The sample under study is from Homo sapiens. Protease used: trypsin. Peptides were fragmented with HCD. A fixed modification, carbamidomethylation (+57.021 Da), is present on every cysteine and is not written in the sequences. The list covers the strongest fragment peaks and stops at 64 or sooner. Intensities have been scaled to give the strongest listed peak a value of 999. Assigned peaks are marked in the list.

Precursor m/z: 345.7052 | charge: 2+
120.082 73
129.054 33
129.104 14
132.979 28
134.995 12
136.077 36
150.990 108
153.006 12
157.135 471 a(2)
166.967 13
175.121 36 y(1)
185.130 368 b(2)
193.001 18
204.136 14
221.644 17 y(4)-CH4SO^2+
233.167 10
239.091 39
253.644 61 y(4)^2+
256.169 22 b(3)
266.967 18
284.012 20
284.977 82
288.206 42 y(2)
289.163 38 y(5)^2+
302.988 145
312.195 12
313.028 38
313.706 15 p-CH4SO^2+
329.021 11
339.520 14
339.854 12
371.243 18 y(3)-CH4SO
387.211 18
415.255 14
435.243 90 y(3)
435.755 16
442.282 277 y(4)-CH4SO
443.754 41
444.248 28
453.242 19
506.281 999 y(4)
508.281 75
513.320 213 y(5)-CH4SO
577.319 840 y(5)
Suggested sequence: LAAM[+15.9949]LR
Confidence: 60%
Other contenders: IAAM[+15.9949]LR, probability 25%; LAAM[+15.9949]IR, probability 10%
Leucine and isoleucine cannot be told apart here.